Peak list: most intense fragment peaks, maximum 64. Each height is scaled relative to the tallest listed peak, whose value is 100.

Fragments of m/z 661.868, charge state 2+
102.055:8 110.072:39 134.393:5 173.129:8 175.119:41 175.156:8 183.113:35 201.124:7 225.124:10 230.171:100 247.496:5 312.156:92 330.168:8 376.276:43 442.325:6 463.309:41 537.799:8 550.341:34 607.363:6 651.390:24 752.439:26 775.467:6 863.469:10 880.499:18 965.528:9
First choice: [Acetyl]-SISIQTTSSK[TMT6plex], 0.99
Mods: acetylation on the N-terminus and a TMT 6/10/11-plex tag on K10 | Chemical formula: C53[13C]4H100N13[15N]O21 | Calculated monoisotopic mass: 1321.7292 Da | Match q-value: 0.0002 | Protein match: Keratin 94 (krt94, Q05AL9) | Residues: 2-11 | Taxon: Danio rerio
Ions assigned: 102.055: a1+ | 173.129: internal IS-CO | 183.113: internal IS-H2O | 201.124: internal IS | 225.124: b2-H2O+ | 230.171: intact tag | 312.156: b3-H2O+ | 330.168: b3+ | 376.276: y1+ | 463.309: y2+ | 550.341: y3+ | 651.390: y4+ | 752.439: y5+ | 863.469: y6-NH3+ | 880.499: y6+

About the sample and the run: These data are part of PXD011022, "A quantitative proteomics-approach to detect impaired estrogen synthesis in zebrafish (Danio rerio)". The sample material stems from Danio rerio. Sample details: material: testis; time: 21 days exposure. Proteolytic enzyme: trypsin. Acquisition was done on Q Exactive.